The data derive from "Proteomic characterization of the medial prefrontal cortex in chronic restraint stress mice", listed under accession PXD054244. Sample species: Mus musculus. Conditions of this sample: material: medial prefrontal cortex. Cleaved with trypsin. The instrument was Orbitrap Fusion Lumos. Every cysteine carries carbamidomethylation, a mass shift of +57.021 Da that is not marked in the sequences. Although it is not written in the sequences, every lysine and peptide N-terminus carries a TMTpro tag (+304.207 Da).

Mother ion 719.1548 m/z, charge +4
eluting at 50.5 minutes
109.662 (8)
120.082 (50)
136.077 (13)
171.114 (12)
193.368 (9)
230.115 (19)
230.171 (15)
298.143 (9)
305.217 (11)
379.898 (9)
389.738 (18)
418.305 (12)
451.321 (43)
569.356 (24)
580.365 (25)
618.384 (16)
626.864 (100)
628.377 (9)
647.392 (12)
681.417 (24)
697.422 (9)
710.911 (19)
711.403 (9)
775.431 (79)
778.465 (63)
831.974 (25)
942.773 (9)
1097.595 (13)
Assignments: 626.864: b5²⁺, 775.431: b8²⁺, 778.465: y4, 120.082: imm. F, 451.321: y1, 580.365: y2, 831.974: b9²⁺, 681.417: y3, 569.356: b4²⁺, 710.911: b7²⁺, 389.738: y4²⁺, 305.217: tag ion, 298.143: int PAE
Peptide call: WDKVDPAELFSQAPTEK (confidence 0.99)
Chemical formula: C113[13C]21H208N24[15N]6O38; Error: +3.8 ppm; Intensity explained: 74%; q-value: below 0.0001; From protein: DNA topoisomerase 3-beta-1 (Top3b, Q9Z321); Protein positions: 73-89; Taxon: Mus musculus; Observed mass: 2872.590 Da; Stretches of unproven order: W1-V4, P6-A7, F10-A13